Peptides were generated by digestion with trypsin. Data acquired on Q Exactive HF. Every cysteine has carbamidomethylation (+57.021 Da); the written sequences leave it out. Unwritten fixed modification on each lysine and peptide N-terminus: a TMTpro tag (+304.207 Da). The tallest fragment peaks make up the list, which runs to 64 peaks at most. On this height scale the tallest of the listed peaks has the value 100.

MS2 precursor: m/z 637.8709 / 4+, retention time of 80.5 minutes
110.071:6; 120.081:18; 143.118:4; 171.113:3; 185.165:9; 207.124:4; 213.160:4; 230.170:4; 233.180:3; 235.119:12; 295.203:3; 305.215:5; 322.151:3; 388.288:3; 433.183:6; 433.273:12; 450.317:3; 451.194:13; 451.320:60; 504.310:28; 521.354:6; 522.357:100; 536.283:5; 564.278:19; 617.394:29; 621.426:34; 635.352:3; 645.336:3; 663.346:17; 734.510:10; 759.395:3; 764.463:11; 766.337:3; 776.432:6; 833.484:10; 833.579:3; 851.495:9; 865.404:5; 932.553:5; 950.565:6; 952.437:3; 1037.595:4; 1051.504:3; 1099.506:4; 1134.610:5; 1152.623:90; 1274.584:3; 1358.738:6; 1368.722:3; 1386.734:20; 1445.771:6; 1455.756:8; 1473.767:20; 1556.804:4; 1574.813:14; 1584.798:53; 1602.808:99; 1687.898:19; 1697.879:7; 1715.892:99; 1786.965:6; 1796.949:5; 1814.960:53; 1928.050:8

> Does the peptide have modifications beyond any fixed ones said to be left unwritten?
No, none.

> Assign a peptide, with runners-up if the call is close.
1) QAIFSVSDPHSEIVLVAK (confident, 99%)

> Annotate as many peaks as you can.
110.071 = immonium H | 120.081 = immonium F | 143.118 = VA-CO internal | 171.113 = VA internal | 185.165 = IV-CO internal | 207.124 = PH-CO internal | 213.160 = IV internal | 235.119 = PH internal | 305.215 = intact tag | 322.151 = PHS internal | 433.273 = b1 | 451.194 = PHSE internal | 451.320 = y1 | 504.310 = b2 | 522.357 = y2 | 564.278 = PHSEI internal | 617.394 = b3 | 621.426 = y3 | 663.346 = PHSEIV internal | 734.510 = y4 | 764.463 = b4 | 833.484 = b5-H2O | 833.579 = y5 | 851.495 = b5 | 932.553 = b6-H2O | 950.565 = b6 | 1037.595 = b7 | 1134.610 = b8-H2O | 1152.623 = b8 | 1358.738 = a10 | 1368.722 = b10-H2O | 1386.734 = b10 | 1445.771 = a11 | 1455.756 = b11-H2O | 1473.767 = b11 | 1574.813 = a12 | 1584.798 = b12-H2O | 1602.808 = b12 | 1687.898 = a13 | 1697.879 = b13-H2O | 1715.892 = b13 | 1786.965 = a14 | 1796.949 = b14-H2O | 1814.960 = b14 | 1928.050 = b15